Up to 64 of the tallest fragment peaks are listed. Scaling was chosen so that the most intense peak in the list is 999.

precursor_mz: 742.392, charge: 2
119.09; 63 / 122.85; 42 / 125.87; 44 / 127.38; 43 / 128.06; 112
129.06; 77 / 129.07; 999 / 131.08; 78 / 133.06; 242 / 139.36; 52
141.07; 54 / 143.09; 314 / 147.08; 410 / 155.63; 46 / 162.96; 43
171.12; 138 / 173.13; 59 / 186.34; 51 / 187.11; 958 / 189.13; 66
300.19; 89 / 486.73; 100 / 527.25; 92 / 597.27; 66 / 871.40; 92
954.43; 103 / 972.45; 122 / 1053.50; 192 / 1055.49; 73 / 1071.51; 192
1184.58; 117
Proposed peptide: LSHEEFQTVILPA
Confidence: 0.90
PTMs: none
Calculated monoisotopic mass: 1482.7718 Da
Intensity explained: 41%
Bond coverage: 5 of 12
Order taken from the database: L1-Q7, P12-A13
Assignments:
- 187.11: y2
- 300.19: y3
- 871.40: b7
- 972.45: b8
- 486.73: b8++
- 1071.51: b9
- 1184.58: b10
- 954.43: b8-H2O
- 1053.50: b9-H2O
- 527.25: b9-H2O++
- 173.13: a2

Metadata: The biological material was derived from Arabidopsis thaliana. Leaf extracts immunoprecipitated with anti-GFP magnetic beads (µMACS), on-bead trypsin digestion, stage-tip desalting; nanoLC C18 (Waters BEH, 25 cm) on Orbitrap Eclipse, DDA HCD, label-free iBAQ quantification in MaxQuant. Experimental condition: material: leaf; extract: anti-GFP immunoprecipitate, on-bead tryptic digest. The protease here was trypsin.